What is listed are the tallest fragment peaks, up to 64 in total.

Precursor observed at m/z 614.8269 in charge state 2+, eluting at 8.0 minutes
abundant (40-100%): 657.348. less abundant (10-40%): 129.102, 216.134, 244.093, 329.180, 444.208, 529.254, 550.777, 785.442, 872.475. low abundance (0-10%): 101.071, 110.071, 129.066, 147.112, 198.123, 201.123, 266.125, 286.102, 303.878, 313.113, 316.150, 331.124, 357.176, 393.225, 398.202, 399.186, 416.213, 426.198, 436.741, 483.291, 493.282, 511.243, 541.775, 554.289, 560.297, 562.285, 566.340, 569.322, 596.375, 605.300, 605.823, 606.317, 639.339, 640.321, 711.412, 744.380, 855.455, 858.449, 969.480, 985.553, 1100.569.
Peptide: GADLSKPPC[+57.0215]RK, probability 99%
Mods: carbamidomethylation on C9
Calculated mass: 1227.6394 Da
Explained intensity: 79%
Bond coverage: 7 of 10
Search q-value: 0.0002
Source protein: Arginyl-tRNA--protein transferase 1 (ATE1, O95260)
Residues: 197-207
Species: Homo sapiens
Fragment matches: 147.112 [y1 +K]; 560.297 [y4 +PC[+57.0215]R]; 657.348 [y5 +P]; 329.180 [y5^2+]; 785.442 [y6 +K]; 393.225 [y6^2+]; 872.475 [y7 +S]; 436.741 [y7^2+]; 985.553 [y8 +L]; 493.282 [y8^2+]; 129.066 [b2 +GA]; 244.093 [b3 +D]; 357.176 [b4 +L]; 444.208 [b5 +S]; 541.775 [b10^2+]; 129.102 [y1-H2O]; 640.321 [y5-NH3]; 855.455 [y7-NH3]; 426.198 [b5-H2O]; 554.289 [b6-H2O]; 101.071 [a2]; 416.213 [a5]; 605.823 [precursor-H2O^2+]; 606.317 [precursor-NH3^2+]; 198.123 [int(SK-H2O)]; 201.123 [int(LS)]; 216.134 [int(SK)]; 316.150 [int(DLS)]; 511.243 [int(PPC[+57.0215]R)]

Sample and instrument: The biological source of the sample is Homo sapiens. Recorded for this sample: material: right atrium biopsy; clinical group: mitral valve regurgitation; fraction: 8. The proteins were cleaved with trypsin. For these measurements the instrument was Q Exactive and fragmentation was done by HCD.